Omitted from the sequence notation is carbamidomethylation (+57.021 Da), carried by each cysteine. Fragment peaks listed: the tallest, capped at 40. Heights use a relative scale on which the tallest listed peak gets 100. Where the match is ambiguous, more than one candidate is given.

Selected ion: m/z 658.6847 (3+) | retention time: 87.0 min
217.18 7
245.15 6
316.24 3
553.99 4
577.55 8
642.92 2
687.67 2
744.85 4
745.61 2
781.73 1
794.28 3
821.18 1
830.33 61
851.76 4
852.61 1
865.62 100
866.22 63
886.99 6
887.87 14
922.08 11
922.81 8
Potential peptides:
* MIAPSLEEIAVEMEGKVK: 0.60
* something unlisted: 0.40
Fragment annotation: a2 at 217.18, b2 at 245.15, b3 at 316.24, y15(3+) at 553.99, y16(3+) at 577.55, y15(2+) at 830.33, y16(2+) at 865.62, y17(2+) at 922.08

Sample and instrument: Bacteroid proteomes of near isogenic Rhizobium leguminosarum strains were compared between pea nodules (bv. viciae A34) and common bean nodules (bv. phaseoli 4292). Absolute protein abundance was measured with a Hi3 spike-in standard, using three biological replicates each run three times. Sample conditions: material: root nodule bacteroids. Proteolytic enzyme: trypsin. For these measurements the instrument was LTQ Orbitrap and fragmentation was done by CID. The fragment scans are low resolution (about ±0.5 m/z).